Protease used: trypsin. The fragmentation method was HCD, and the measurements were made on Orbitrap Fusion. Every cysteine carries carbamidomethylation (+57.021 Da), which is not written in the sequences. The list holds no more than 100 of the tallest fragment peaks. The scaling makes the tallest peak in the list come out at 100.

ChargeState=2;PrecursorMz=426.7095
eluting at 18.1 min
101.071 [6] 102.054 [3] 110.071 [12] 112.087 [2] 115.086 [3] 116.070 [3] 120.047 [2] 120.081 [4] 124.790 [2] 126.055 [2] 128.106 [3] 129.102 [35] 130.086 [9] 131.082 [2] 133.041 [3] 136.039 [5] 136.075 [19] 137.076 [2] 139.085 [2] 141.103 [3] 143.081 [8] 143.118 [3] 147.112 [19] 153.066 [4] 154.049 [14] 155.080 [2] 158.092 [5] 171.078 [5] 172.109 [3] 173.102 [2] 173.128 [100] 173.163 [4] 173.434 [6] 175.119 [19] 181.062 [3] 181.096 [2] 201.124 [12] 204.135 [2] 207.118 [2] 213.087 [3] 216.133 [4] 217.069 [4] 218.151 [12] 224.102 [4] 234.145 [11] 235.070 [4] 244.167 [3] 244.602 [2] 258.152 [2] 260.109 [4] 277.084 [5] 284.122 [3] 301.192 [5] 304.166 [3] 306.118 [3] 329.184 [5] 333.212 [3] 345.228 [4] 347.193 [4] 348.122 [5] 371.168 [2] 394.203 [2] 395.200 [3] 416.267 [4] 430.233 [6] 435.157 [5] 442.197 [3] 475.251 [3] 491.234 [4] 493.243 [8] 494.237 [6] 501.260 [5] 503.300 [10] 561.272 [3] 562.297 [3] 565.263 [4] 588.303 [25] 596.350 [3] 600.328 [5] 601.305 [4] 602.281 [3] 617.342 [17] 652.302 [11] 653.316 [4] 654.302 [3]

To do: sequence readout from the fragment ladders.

Neutral precursor mass: 851.404 Da, from m/z 426.7095 at charge 2+.

We read the y series from the C-terminus, starting from water plus a proton (19.018):
y1 147.112: +128.094 = K
y2 218.151: +71.039 = A
y3 347.193: +129.042 = E
y4 494.237: +147.044 = M(+15.99)
y5 565.263: +71.026 = A
y6 652.302: +87.039 = S
Interval from the last y ion to the full peptide (MH+): 200.11 = a gap, perhaps L/I + S, or T + V

So far the sequence reads (200.11 Da)SAM(ox)EAK, with masses in place of the unread parts.

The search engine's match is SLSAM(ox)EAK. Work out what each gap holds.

200.11 = SL (calculated 200.116)
Peptide mass: 851.406 Da (calculated).

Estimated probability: 99%
Labelled peaks:
| m/z | ion |
|---|---|
| 147.112 | y1 +K |
| 218.151 | y2 +A |
| 347.193 | y3 +E |
| 494.237 | y4 +M(ox) |
| 565.263 | y5 +A |
| 652.302 | y6 +S |
| 201.124 | b2 +SL |
| 129.102 | y1-H2O |
| 130.086 | y1-NH3 |
| 329.184 | y3-H2O |
| 430.233 | y4-CH4SO |
| 588.303 | y6-CH4SO |
| 173.128 | a2 |
| 348.122 | AM(ox)E internal |
| 435.157 | SAM(ox)E internal |
| 102.054 | Imm-E |